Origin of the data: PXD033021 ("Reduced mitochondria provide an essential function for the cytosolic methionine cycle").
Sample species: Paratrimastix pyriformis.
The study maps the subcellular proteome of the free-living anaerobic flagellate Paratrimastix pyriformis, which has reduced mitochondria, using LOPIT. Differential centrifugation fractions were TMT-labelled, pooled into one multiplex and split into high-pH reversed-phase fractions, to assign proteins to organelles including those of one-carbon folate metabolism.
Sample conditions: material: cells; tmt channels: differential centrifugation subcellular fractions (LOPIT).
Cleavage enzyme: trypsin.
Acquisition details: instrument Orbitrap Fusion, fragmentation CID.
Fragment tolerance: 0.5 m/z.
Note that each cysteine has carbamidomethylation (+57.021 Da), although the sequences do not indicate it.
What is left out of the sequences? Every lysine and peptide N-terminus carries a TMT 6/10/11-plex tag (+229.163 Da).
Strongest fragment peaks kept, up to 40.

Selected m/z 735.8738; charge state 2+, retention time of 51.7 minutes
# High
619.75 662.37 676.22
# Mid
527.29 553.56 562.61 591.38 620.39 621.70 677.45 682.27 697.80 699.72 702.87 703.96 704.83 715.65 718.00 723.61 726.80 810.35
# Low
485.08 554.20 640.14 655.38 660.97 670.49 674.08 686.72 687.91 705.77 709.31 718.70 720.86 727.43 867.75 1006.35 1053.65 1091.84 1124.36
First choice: HTDVQGGEAGGIT - near certain, 99%
Explained intensity: 55%
Cleavage: one end was not made by the enzyme
Order not fixed by the main ion series: H1-V4, G6-E8
Explained peaks: 527.29 -> b8++, 562.61 -> b9++, 591.38 -> b10++, 619.75 -> b11++, 676.22 -> b12++, 682.27 -> b4, 726.80 -> prec-H2O++, 810.35 -> b5, 1053.65 -> b8, 1124.36 -> b9